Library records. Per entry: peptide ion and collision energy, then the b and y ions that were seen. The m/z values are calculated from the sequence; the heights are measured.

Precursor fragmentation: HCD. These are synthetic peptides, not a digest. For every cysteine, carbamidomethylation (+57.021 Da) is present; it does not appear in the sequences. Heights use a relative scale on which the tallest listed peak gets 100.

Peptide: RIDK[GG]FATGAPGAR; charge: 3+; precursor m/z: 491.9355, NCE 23
175.119 1 y1
200.619 19 y4++
236.137 3 y5++
270.192 3 b2
303.178 3 y3
314.182 4 b4++
315.172 18 y7++
350.690 3 y8++
385.219 11 b3
387.716 20 b5++
400.230 97 y4
423.235 57 b6++
471.267 20 y5
473.759 44 b7++
502.270 13 b8++
528.289 96 y6
537.788 40 b9++
545.294 3 y10++
586.315 1 b10++
627.357 12 b4
629.337 100 y7
700.374 28 y8
774.426 14 b5
845.463 19 b6
847.442 3 y9
1003.532 1 b8
1074.569 5 b9

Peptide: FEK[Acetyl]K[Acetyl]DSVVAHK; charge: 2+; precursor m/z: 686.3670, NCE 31
147.113 33 y1
277.118 33 b2
284.172 52 y2
355.209 68 y3
447.224 64 b3
454.277 36 y4
548.311 99 y9++
553.346 5 y5
612.833 9 y10++
617.329 8 b4
640.378 42 y6
755.405 95 y7
918.457 7 b7
925.510 100 y8
1095.616 70 y9
1224.658 6 y10
1225.621 5 b10

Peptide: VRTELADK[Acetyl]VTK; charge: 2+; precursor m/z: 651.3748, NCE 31
147.113 42 y1
248.160 97 y2
256.177 13 b2
347.229 17 y3
478.264 28 b8++
486.267 13 b4
517.334 40 y4
578.322 29 b10++
670.388 16 b6
703.398 7 y6
785.415 100 b7
816.483 8 y7
955.521 100 b8
1046.573 17 y9
1054.589 84 b9
1155.637 29 b10

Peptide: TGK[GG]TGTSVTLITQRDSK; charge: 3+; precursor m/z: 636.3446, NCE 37
147.113 25 y1
159.076 16 b2
234.145 29 y2
367.693 5 y6++
401.214 45 b3
424.235 5 y7++
474.243 3 b9++
502.262 13 b4
505.273 8 y4
531.301 8 y9++
559.283 5 b5
624.351 9 y11++
633.331 20 y5
703.386 13 y13++
734.379 100 y6
747.363 10 b7
753.910 18 y14++
846.432 8 b8
847.463 76 y7
947.479 3 b9
960.547 45 y8
1061.595 51 y9
1160.663 6 y10
1247.695 7 y11
1274.695 4 b12
1506.812 3 y14

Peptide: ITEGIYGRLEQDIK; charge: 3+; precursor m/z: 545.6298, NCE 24
147.113 2 y1
215.139 18 b2
260.197 12 y2
401.203 2 b4
479.769 3 y8++
561.301 9 y9++
617.843 3 y10++
646.354 31 y11++
688.346 2 b12++
710.875 100 y12++
761.399 81 y13++

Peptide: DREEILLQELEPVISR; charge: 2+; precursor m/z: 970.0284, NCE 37
175.119 40 y1
262.151 14 y2
272.135 14 b2
375.235 9 y3
401.178 8 b3
474.303 2 y4
499.269 3 b8++
530.221 24 b4
563.791 9 b9++
571.356 100 y5
620.333 1 b10++
643.305 11 b5
700.399 9 y6
756.389 19 b6
813.483 22 y7
869.473 15 b7
912.515 56 y15++
942.525 16 y8
997.531 9 b8
1070.584 20 y9
1126.574 20 b9
1183.668 22 y10
1239.658 7 b10
1296.752 19 y11
1368.701 23 b11
1409.836 9 y12
1538.879 6 y13
1564.822 4 b13
1667.921 6 y14
1677.906 1 b14
1764.938 1 b15

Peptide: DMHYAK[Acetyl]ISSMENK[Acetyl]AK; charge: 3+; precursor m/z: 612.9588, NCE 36
147.113 15 y1
218.150 10 y2
381.694 2 y6++
384.134 66 b3
388.255 22 y3
394.673 20 b6++
502.298 33 y4
547.197 45 b4
618.234 60 b5
631.341 53 y5
762.381 33 y6
788.340 100 b6
849.413 49 y7
901.424 18 b7
936.445 43 y8
1049.530 9 y9

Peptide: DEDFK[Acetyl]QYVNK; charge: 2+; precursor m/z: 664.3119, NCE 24
147.113 24 y1
245.077 68 b2
261.156 100 y2
360.104 91 b3
360.224 46 y3
411.229 9 y6++
484.764 25 y7++
507.172 19 b4
523.287 66 y4
542.277 33 y8++
606.798 3 y9++
651.346 85 y5
677.278 29 b5
805.336 15 b6
821.452 88 y6
1067.468 18 b8
1083.547 71 y8
1181.511 3 b9

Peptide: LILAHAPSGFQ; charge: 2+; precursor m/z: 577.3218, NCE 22
147.076 100 y1
227.175 54 b2
294.145 17 y2
340.259 8 b3
351.166 7 y3
411.297 2 b4
430.753 2 b9++
438.198 3 y4
464.238 17 y9++
504.287 11 b10++
520.780 5 y10++
535.251 19 y5
548.355 7 b5
606.288 8 y6
619.393 25 b6
716.445 2 b7
743.347 7 y7
803.477 11 b8
814.384 17 y8
860.499 19 b9
927.468 85 y9
1007.567 87 b10
1040.552 3 y10

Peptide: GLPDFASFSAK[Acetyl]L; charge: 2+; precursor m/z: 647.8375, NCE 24
132.102 42 y1
171.113 15 b2
268.166 3 b3
302.207 100 y2
373.245 25 y3
383.193 3 b4
460.277 42 y4
530.261 21 b5
582.290 3 b11++
601.298 50 b6
607.345 27 y5
688.330 18 b7
694.377 40 y6
765.414 15 y7
835.398 21 b8
912.483 4 y8
922.430 10 b9
993.468 53 b10
1124.562 19 y10
1163.573 29 b11

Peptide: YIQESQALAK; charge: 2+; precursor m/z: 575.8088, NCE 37
147.113 58 y1
218.150 100 y2
277.155 50 b2
309.184 3 y6++
331.234 72 y3
402.271 86 y4
405.213 21 b3
437.735 3 y8++
530.330 20 y5
534.256 2 b4
617.362 86 y6
621.288 3 b5
746.404 71 y7
874.463 78 y8
987.547 17 y9

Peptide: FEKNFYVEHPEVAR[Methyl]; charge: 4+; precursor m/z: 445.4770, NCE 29
189.135 6 y1
260.172 2 y2
277.118 7 b2
293.171 34 y5++
359.240 10 y3
361.701 34 y6++
405.213 1 b3
426.222 11 y7++
475.756 46 y8++
488.283 11 y4
501.597 7 y12+++
519.256 13 b4
544.611 4 y13+++
557.288 29 y9++
585.336 100 y5
630.822 8 y10++
666.325 10 b5
687.844 15 y11++
722.394 14 y6
851.437 12 y7
950.505 2 y8

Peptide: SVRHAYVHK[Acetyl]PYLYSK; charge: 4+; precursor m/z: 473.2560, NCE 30
147.113 30 y1
187.108 2 b2
199.108 4 y3++
234.145 37 y2
240.638 19 b4++
276.156 7 b5++
317.503 2 b8+++
343.209 10 b3
357.688 14 b6++
374.205 70 b9+++
385.708 67 y6++
397.208 50 y3
406.556 6 b10+++
407.222 12 b7++
460.911 17 b11+++
470.761 17 y7++
475.751 71 b8++
480.268 20 b4
510.292 50 y4
539.290 8 y8++
551.305 8 b5
560.804 82 b9++
568.639 4 y13+++
588.824 10 y9++
601.662 4 y14+++
609.331 8 b10++
670.356 10 y10++
673.356 33 y5
690.862 45 b11++
705.874 9 y11++
714.368 16 b6
747.404 19 b12++
770.408 100 y6
813.437 77 b7
828.936 4 b13++
940.514 6 y7
950.495 11 b8
1120.601 5 b9

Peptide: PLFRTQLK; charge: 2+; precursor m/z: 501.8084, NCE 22
147.113 69 y1
211.144 31 b2
260.197 25 y2
372.214 31 b6++
428.756 44 b7++
453.282 19 y7++
514.314 6 b4
743.420 50 b6
792.473 88 y6
856.504 100 b7
905.557 25 y7